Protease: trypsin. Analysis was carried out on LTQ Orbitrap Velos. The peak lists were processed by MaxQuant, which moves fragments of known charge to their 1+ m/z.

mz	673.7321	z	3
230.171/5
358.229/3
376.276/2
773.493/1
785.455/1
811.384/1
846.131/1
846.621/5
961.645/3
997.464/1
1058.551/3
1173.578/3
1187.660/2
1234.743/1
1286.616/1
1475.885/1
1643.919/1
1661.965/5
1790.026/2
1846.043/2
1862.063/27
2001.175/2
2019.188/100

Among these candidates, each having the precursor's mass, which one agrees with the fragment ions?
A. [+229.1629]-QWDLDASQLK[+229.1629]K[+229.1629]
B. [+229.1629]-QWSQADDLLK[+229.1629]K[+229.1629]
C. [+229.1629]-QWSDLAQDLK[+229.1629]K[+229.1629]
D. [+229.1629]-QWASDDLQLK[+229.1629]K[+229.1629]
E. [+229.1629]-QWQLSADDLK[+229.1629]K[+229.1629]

E - [+229.1629]-QWQLSADDLK[+229.1629]K[+229.1629]. Matched fragment ions of the b and y series: 7 for A, 7 for B, 9 for C, 7 for D and 11 for E.

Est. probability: 99%
Fragment annotation:
- 230.171: whole tag
- 358.229: b1
- 376.276: y1
- 785.455: b4
- 846.621: y3
- 961.645: y4
- 1058.551: b7
- 1173.578: b8
- 1234.743: y7
- 1475.885: y9
- 1643.919: b10
- 1661.965: y10
- 2019.188: precursor